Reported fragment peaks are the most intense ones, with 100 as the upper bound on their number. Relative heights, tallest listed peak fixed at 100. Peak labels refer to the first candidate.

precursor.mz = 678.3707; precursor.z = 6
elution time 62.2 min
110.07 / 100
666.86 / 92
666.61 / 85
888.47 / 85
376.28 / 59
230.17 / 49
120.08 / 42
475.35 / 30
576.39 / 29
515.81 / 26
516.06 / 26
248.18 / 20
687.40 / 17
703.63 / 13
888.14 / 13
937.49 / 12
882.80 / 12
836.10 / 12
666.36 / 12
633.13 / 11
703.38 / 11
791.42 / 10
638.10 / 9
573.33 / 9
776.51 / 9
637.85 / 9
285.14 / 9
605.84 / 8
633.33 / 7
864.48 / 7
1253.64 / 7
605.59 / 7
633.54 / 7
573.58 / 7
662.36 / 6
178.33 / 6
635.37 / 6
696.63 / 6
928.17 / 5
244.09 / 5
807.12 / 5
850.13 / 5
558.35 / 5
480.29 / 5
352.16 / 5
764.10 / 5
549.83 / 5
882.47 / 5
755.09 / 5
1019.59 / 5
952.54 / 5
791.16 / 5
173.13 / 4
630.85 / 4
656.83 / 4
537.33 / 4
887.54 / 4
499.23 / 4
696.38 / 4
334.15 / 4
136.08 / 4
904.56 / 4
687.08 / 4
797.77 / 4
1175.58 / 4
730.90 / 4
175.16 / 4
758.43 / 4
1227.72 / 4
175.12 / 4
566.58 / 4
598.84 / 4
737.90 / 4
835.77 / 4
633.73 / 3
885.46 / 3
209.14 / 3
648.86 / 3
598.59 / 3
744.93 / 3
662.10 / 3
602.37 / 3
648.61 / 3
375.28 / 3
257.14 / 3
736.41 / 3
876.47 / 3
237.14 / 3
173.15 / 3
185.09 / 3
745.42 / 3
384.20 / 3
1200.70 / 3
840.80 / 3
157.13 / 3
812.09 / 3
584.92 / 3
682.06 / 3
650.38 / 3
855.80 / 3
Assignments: y1 +K[TMT6plex] at 376.28, y2 +V at 475.35, y3 +T at 576.39, y5 +VT at 776.51, y7 +DQ at 1019.59, b4^2 at 480.29, b5^2 +R at 558.35, b8^2 +PFE at 744.93, b11^3 +VK[TMT6plex]D at 687.40, b13^3 +TE at 764.10, b14^3 +E at 807.12, b15^3 +E at 850.13, b16^3 +D at 888.47, b17^3 +F at 937.49, y6-NH3 at 887.54, b5-NH3^2 at 549.83, b8-NH3^2 at 736.41, int HVD at 352.16, int FHV at 384.20, int DFHV at 499.23, Imm-H at 110.07, Imm-F at 120.08, cleaved tag at 230.17
Top hit: [TMT6plex]-GK[TMT6plex]WERPFEVK[TMT6plex]DTEEEDFHVDQVTTVK[TMT6plex] (high, 99%)
Mods: a TMT 6/10/11-plex tag on the N-terminus, a TMT 6/10/11-plex tag on K2, a TMT 6/10/11-plex tag on K10 and a TMT 6/10/11-plex tag on K26; Chemical formula: C172[13C]16H290N40[15N]4O55; Monoisotopic mass: 4064.1666 Da; Explained intensity: 44%; Bond coverage: 14 of 25; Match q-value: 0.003; Protein: Alpha-1-antitrypsin (SERPINA1, P01009); Neutral mass: 4064.181 Da

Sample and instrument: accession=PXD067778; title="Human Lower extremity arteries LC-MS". Material from Homo sapiens was analysed. The sample: material: lower extremity artery. Digestion of the proteins employed trypsin. The spectra come from TripleTOF 5600, and fragmentation was by HCD.